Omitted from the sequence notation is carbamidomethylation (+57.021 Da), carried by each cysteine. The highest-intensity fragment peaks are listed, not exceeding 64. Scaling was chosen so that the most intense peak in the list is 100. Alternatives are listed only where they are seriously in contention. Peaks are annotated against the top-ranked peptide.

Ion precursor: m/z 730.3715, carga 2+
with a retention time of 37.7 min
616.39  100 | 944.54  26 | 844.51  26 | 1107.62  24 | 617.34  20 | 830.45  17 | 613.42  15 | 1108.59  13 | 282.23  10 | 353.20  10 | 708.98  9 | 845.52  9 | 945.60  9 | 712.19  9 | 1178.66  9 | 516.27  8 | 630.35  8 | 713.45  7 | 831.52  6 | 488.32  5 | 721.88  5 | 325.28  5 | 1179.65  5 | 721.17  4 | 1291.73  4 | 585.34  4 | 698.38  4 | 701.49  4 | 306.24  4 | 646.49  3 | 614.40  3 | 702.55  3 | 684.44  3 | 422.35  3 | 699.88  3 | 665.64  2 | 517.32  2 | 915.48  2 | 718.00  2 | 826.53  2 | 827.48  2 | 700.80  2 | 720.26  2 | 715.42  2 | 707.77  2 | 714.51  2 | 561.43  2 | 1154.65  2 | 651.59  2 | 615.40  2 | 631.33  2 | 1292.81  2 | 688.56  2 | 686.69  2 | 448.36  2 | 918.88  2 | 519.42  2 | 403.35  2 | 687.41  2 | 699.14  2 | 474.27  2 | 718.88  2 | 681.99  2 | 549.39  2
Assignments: {"y5": 616.39, "y8": 944.54, "b8": 844.51, "y9": 1107.62, "y5 M+1": 617.34, "y7": 830.45, "b6-NH3": 613.42, "y9 M+1": 1108.59, "b3": 282.23, "b4": 353.20, "b8 M+1": 845.52, "y8 M+1": 945.60, "y10": 1178.66, "b5": 516.27, "b6": 630.35, "y6-H2O": 713.45, "y7 M+1": 831.52, "a5": 488.32, "a4": 325.28, "y10 M+1": 1179.65, "y11": 1291.73, "a7": 701.49, "y2": 306.24, "y11^2": 646.49, "b6-NH3 M+1": 614.40, "b5 M+1": 517.32, "b8-H2O": 826.53, "y6-H2O M+1": 714.51, "b11": 1154.65, "b6 M+1": 631.33, "y11 M+1": 1292.81, "y4": 519.42}
Sequences that fit:
  PALAYNVDPNVMR (confidence 0.99)
Precursor error: -0.3 ppm
Share of listed intensity explained: 80%
Bond coverage: 8 of 12
Source protein: KOW domain-containing protein (Tb03.30P12.320, Q57ZE0)
Organism: Trypanosoma brucei
Measured neutral mass: 1458.728 Da
Residues whose order the peaks leave open: P1-A2, V7-D8, N10-V11, M12-R13

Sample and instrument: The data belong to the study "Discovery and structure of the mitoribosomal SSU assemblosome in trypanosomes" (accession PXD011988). Sample from Trypanosoma brucei brucei TREU927. The sample: strain: TREU927; material: affinity-purified mitoribosomal small subunit assembly intermediate. Cleaved with trypsin. Acquisition was done on LTQ Orbitrap Elite. MS2 resolution: low (0.5 m/z tolerance).